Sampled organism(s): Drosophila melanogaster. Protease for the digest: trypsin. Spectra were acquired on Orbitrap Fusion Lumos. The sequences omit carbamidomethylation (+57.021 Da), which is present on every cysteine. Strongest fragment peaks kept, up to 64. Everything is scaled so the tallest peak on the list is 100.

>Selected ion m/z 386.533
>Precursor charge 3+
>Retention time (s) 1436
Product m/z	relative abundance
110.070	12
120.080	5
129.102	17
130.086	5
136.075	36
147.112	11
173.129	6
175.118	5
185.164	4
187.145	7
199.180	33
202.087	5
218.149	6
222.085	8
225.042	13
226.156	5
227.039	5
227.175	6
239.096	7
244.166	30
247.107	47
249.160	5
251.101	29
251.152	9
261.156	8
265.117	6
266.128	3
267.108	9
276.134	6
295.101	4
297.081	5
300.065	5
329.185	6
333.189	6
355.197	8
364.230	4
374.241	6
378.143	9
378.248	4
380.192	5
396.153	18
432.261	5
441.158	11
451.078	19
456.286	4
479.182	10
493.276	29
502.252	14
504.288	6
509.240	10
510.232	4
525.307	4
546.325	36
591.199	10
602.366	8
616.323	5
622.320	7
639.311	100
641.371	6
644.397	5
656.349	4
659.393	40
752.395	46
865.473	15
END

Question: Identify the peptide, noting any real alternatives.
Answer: EYLLHEEPK 99%

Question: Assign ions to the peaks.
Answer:
* 147.112 = y1
* 244.166 = y2
* 502.252 = y4
* 639.311 = y5
* 752.395 = y6
* 865.473 = y7
* 656.349 = b5
* 129.102 = y1-H2O
* 130.086 = y1-NH3
* 226.156 = y2-H2O
* 355.197 = y3-H2O
* 265.117 = a2
* 378.143 = int HEE-H2O
* 380.192 = int LHE
* 396.153 = int HEE
* 493.276 = int LLHE
* 509.240 = int LHEE
* 110.070 = imm H
* 136.075 = imm Y

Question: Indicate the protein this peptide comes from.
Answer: Uncharacterized protein, isoform C (Dmel\CG11825, A0A0B4KEI1), residues 121 to 129; number of other genes with the same peptide: 2.

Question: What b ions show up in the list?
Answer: b5.